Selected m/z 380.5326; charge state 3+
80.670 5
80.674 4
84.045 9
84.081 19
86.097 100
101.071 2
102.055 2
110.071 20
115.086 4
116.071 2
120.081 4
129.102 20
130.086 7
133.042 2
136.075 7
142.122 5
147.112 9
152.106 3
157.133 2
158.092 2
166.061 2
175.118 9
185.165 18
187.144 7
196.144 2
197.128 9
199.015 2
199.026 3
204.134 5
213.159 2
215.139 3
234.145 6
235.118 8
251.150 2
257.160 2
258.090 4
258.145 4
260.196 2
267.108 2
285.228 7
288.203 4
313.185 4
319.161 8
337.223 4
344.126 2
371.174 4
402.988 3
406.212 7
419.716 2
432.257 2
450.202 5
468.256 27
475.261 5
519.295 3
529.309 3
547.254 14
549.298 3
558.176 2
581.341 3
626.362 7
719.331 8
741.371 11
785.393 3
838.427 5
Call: LTSPC(cam)IPHSK
Confidence: 0.99
Could also be: none found
PTMs: carbamidomethylation on C5 | Elemental formula: C49H82N14O15S | Calculated mass: 1138.5805 Da | Bonds covered: 7 of 9 | Source protein: Calpain catalytic domain-containing protein (A0A5K4F2L7) | Protein positions: 76-85 | Measured neutral mass: 1138.576 Da | Residues the ladder does not order: L1-T2, P7-H8
Assignments: 84.08 is immonium K-NH3, 86.10 is immonium L/I, 110.07 is immonium H, 129.10 is y1-H2O, 130.09 is y1-NH3, 133.04 is immonium C(cam), 147.11 is y1, 187.14 is a2, 197.13 is b2-H2O, 215.14 is b2, 234.15 is y2, 235.12 is internal PH, 258.09 is internal PC(cam), 371.17 is internal PC(cam)I, 419.72 is y7(2+), 468.26 is y4, 581.34 is y5, 741.37 is y6, 838.43 is y7

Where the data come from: Taxon: Schistosoma mansoni. The sample: material: esophageal fragment of adult worm; time: adult, 45 days after mouse infection. Cleaved with trypsin. MS instrument: Q Exactive HF.